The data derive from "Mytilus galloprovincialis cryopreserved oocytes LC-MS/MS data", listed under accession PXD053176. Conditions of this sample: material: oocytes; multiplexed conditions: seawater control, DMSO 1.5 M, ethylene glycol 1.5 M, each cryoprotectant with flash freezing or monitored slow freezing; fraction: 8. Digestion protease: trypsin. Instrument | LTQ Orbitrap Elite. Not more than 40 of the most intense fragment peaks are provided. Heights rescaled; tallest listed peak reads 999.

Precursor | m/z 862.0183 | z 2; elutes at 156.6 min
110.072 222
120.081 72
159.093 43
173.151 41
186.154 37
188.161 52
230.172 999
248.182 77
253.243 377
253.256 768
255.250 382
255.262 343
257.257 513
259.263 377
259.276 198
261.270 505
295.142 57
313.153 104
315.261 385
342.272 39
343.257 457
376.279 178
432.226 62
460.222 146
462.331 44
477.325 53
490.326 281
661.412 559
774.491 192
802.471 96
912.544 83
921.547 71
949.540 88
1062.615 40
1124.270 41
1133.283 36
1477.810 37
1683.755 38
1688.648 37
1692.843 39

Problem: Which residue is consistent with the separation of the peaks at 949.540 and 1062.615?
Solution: A difference of 113.075 is observed; it matches leucine or isoleucine (L/I), residue mass 113.084.

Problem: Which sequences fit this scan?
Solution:
#1 [TMT6plex]-IFPSQFLPSTK[TMT6plex] (confident, 99%)

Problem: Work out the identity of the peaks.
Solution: 230.172 tag ion, 661.412 y4, 343.257 b1, 315.261 a1, 490.326 b2, 774.491 y5, 376.279 y1, 460.222 int FPSQ, 313.153 int PSQ, 802.471 b5, 949.540 b6, 120.081 immonium F, 921.547 a6, 295.142 int PSQ-H2O, 477.325 y2, 462.331 a2, 1062.615 b7

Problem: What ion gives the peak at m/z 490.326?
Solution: You are looking at b2 at m/z 490.326, which corresponds to the first 2 residues (IF), charge 1+.